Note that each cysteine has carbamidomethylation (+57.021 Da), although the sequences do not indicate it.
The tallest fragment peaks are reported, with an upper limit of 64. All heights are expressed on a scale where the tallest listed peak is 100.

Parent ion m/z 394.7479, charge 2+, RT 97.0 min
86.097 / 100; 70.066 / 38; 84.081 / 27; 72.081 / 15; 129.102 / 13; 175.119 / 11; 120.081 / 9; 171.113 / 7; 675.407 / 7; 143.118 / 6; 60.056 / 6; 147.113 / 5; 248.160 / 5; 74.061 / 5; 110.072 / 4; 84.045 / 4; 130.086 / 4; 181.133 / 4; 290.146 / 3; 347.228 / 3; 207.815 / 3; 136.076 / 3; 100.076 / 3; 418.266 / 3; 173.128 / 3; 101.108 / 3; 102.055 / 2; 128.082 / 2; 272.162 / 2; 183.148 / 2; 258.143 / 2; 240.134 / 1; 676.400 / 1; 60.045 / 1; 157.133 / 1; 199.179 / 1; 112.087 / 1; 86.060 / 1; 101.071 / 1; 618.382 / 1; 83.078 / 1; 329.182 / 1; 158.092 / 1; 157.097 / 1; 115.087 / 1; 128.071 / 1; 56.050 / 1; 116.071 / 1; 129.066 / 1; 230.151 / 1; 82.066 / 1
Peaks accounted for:
86.097  imm L/I
84.081  imm K-NH3
72.081  imm V
129.102  y1-H2O
171.113  b2
675.407  y7
143.118  a2
147.113  y1
248.160  y2
74.061  imm T
130.086  y1-NH3
347.228  y3
418.266  y4
101.108  imm K
272.162  internal-SLA
258.143  b3
240.134  b3-H2O
60.045  imm S
618.382  y6
329.182  internal-GSLA
230.151  a3
First choice: LGSLAVTK
Estimated probability: 95%
Mods: none | Molecular formula: C35H65N9O11 | Theoretical neutral mass: 787.4804 Da | Error: +1.1 ppm | Bond coverage: 7 of 7 | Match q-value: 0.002 | Termini: one end was not made by the enzyme | Residues whose order the peaks leave open: none

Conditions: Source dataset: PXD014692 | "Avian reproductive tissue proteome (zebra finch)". Organism(s): Taeniopygia guttata. Recorded for this sample: run type: fraction series; extract: RIPA buffer protein extract, SDS-PAGE in-gel tryptic digest. Enzymatic digestion was performed using trypsin. Mass spectrometer: Q Exactive. Fragmentation method: HCD.